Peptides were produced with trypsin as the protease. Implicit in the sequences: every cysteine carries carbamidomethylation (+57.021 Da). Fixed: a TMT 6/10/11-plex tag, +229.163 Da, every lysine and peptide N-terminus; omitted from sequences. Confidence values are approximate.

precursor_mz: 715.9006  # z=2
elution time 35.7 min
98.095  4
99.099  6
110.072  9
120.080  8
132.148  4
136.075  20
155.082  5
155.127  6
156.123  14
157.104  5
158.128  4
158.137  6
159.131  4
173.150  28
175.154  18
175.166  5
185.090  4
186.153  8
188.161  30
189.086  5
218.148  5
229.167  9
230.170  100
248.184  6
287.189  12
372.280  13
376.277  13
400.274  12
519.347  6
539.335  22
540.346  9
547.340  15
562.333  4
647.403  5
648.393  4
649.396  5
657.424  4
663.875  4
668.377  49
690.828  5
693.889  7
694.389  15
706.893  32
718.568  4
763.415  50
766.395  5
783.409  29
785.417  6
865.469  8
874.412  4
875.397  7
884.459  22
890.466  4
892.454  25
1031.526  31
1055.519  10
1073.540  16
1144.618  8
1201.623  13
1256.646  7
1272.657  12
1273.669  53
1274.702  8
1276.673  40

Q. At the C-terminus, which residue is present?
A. Lysine, K.

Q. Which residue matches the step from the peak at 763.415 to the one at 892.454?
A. Here the gap is 129.039, a match for glutamate (E) with its residue mass of 129.043.

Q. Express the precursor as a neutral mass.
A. In daltons, 1429.787, from (m/z − 1.00728) × 2.

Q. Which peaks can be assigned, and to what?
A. 230.170 (cleaved tag), 763.415 (b5), 668.377 (y3), 706.893 (p-H2O^2+), 1031.526 (y6), 783.409 (y4), 892.454 (b6), 884.459 (y5), 539.335 (y2), 136.075 (immonium Y), 547.340 (b3), 372.280 (a2), 376.277 (y1), 400.274 (b2), 287.189 (b1), 1055.519 (b7), 1144.618 (y7), 120.080 (immonium F), 519.347 (a3), 766.395 (y4-NH3), 648.393 (b4)

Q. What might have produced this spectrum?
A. {"GIFTDEYK": 0.99}